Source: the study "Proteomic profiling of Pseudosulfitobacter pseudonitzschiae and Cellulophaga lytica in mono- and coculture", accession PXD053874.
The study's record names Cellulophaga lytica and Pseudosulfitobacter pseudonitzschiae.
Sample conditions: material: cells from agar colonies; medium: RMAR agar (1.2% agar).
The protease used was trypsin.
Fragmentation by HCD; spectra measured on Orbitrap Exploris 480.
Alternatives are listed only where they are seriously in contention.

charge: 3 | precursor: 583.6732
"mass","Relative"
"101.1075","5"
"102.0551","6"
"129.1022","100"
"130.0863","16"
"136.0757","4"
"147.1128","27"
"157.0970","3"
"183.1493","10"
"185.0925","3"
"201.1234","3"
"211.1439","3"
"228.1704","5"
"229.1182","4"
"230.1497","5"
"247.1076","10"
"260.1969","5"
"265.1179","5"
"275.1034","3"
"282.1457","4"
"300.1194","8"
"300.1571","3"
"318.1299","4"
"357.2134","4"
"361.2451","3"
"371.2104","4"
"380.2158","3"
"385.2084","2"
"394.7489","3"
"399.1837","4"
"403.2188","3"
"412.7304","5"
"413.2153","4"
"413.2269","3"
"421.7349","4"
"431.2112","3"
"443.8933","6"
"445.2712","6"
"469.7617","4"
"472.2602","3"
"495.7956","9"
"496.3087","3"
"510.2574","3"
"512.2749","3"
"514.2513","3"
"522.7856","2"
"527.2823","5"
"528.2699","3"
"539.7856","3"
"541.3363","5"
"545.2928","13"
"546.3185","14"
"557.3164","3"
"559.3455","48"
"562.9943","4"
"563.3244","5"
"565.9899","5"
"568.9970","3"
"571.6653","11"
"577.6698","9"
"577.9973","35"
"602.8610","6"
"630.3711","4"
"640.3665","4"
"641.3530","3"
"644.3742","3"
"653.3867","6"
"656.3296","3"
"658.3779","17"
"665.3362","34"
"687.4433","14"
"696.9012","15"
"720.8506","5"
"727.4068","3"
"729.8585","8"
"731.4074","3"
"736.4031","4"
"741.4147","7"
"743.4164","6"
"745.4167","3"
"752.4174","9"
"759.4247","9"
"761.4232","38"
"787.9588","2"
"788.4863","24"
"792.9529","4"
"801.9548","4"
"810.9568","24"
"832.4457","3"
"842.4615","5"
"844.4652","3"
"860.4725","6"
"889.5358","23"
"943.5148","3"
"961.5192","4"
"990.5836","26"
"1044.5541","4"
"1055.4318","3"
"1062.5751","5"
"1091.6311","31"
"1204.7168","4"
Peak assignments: {"147.1128": "y1", "260.1969": "y2", "361.2451": "y3", "559.3455": "y5", "687.4433": "y6", "788.4863": "y7", "394.7489": "y7 2+", "889.5358": "y8", "445.2712": "y8 2+", "990.5836": "y9", "495.7956": "y9 2+", "1091.6311": "y10", "546.3185": "y10 2+", "1204.7168": "y11", "602.8610": "y11 2+", "653.3867": "y12 2+", "696.9012": "y13 2+", "761.4232": "y14 2+", "810.9568": "y15 2+", "228.1704": "b2", "357.2134": "b3", "545.2928": "b5", "658.3779": "b6", "759.4247": "b7", "380.2158": "b7 2+", "860.4725": "b8", "961.5192": "b9", "1062.5751": "b10", "745.4167": "b14 2+", "801.9548": "b15 2+", "129.1022": "y1-H2O", "130.0863": "y1-NH3", "541.3363": "y5-H2O", "752.4174": "y14-H2O 2+", "211.1439": "b2-NH3", "527.2823": "b5-H2O", "528.2699": "b5-NH3", "640.3665": "b6-H2O", "641.3530": "b6-NH3", "741.4147": "b7-H2O", "371.2104": "b7-H2O 2+", "842.4615": "b8-H2O", "421.7349": "b8-H2O 2+", "943.5148": "b9-H2O", "472.2602": "b9-H2O 2+", "1044.5541": "b10-H2O", "522.7856": "b10-H2O 2+", "736.4031": "b14-H2O 2+", "792.9529": "b15-H2O 2+", "101.1075": "a1", "577.6698": "p-H2O 3+", "577.9973": "p-NH3 3+", "201.1234": "VE-CO internal", "229.1182": "VE internal", "230.1497": "TK internal", "282.1457": "PTT-H2O internal", "300.1194": "EST-H2O internal", "300.1571": "PTT internal", "318.1299": "EST internal", "403.2188": "STIT internal", "431.2112": "ESTI internal", "102.0551": "immonium E"}
Putative IDs:
- KVESTITTTTKPTTIK	secure, 99%
Precursor mass error: +2.7 ppm
Bond coverage: 14 of 15
Measured neutral mass: 1747.998 Da
Residues whose order the peaks leave open: P12-T13